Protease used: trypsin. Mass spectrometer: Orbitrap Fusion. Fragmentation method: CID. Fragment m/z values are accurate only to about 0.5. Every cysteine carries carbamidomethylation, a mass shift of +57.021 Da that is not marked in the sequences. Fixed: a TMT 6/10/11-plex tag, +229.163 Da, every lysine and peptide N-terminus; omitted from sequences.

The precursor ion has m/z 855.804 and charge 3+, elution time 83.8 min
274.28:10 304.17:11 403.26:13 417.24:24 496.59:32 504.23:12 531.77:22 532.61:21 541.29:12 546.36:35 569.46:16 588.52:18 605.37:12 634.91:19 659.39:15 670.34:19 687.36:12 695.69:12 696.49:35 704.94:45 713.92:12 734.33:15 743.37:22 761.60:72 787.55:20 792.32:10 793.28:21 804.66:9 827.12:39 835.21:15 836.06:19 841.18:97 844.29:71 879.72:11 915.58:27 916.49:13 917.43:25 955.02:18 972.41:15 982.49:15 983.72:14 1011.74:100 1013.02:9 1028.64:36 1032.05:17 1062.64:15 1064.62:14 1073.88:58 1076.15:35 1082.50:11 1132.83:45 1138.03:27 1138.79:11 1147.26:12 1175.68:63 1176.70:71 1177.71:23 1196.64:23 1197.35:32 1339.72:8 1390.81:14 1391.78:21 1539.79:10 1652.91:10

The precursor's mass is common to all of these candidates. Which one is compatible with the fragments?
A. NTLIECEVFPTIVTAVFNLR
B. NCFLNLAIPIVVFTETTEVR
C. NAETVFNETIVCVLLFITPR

The peptide is NCFLNLAIPIVVFTETTEVR (B).

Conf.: almost certain, 99%
Identified fragments:
m/z 274.28: y2
m/z 403.26: y3
m/z 504.23: y4 or b2
m/z 541.29: y9^2+
m/z 605.37: y5
m/z 695.69: y12^2+
m/z 734.33: y6
m/z 743.37: b11^2+ or y13-H2O^2+
m/z 792.32: b12^2+
m/z 844.29: y15^2+
m/z 982.49: y8
m/z 1032.05: y18^2+ or b16^2+
m/z 1062.64: b7
m/z 1064.62: y9-NH3
m/z 1082.50: b17^2+
m/z 1175.68: b8
m/z 1196.64: b19^2+
m/z 1390.81: y12